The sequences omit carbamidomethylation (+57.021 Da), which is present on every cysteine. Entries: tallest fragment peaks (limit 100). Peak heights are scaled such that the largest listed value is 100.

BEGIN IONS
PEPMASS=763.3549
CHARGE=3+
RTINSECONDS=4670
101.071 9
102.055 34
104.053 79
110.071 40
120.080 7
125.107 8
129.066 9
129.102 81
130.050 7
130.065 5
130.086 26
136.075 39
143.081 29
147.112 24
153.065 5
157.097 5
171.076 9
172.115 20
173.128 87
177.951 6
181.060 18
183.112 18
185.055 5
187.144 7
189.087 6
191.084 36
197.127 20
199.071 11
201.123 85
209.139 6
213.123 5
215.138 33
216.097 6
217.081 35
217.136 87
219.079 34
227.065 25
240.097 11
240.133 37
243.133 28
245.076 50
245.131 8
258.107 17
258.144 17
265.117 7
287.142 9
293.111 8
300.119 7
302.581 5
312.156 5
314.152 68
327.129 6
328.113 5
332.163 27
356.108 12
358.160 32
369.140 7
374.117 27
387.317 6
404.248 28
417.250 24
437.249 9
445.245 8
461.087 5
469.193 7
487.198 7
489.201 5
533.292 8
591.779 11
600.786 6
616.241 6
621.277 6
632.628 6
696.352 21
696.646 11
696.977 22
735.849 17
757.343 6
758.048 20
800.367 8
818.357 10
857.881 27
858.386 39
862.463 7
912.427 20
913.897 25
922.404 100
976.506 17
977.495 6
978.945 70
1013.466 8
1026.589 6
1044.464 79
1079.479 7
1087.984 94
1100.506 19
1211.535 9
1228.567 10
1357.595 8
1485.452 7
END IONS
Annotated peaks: {"y1": 147.112, "y3": 404.248, "y4": 533.292, "y5": 696.352, "y7": 912.427, "y8": 1013.466, "y9": 1100.506, "y10": 1228.567, "y11": 1357.595, "y12++": 735.849, "y13++": 800.367, "y14++": 857.881, "y15++": 922.404, "y16++": 978.945, "y17++": 1044.464, "y17+++": 696.646, "y18++": 1087.984, "b2": 201.123, "b3": 332.163, "b4": 445.245, "b7": 818.357, "y1-H2O": 129.102, "y1-NH3": 130.086, "y2-H2O": 258.144, "y10-NH3": 1211.535, "y15-NH3++": 913.897, "y18-NH3++": 1079.479, "b2-H2O": 183.112, "b3-H2O": 314.152, "a2": 173.128, "a4": 417.250, "parent-H2O+++": 757.343, "int ST-H2O": 171.076, "int ST": 189.087, "int SM-CO": 191.084, "int SE-H2O": 199.071, "int IE-CO": 215.138, "int QS": 216.097, "int SE": 217.081, "int MI-CO": 217.136, "int SM": 219.079, "int ED-H2O": 227.065, "int EQ-H2O": 240.097, "int IE": 243.133, "int ED": 245.076, "int MI": 245.131, "int EQ": 258.107, "int EY-CO": 265.117, "int EY": 293.111, "int EDE-H2O": 356.108, "int IED": 358.160, "int EDE": 374.117, "int IEDE": 487.198, "int MIED": 489.201, "imm(Q)": 101.071, "imm(E)": 102.055, "imm(M)": 104.053, "imm(Y)": 136.075, "y17+++ 13C": 696.977, "y14++ 13C": 858.386}
Call: ISMIEDELEQSTSEYEKEK (confidence 0.99)
Modifications: none
Elemental formula: C96H154N22O40S
Calculated monoisotopic mass: 2287.0413 Da
Mass error: +0.7 ppm
Share of listed intensity explained: 81%
Backbone bonds with an ion: 16 of 18
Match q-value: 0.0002
Order taken from the database: S13-E14, K17-E18

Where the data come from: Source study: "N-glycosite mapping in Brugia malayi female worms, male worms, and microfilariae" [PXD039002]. Sample organism: Brugia malayi. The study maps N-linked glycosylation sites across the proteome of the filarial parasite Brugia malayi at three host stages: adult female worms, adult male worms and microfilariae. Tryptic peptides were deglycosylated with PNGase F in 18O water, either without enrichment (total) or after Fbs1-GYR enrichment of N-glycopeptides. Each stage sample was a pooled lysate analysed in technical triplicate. Experimental condition: material: whole worms; time: adult female; treatment: PNGase F deglycosylation in 18O water; extract: total tryptic peptides (no enrichment). Cleaved with trypsin. The mass spectrometer used was Q Exactive, with HCD as the fragmentation method.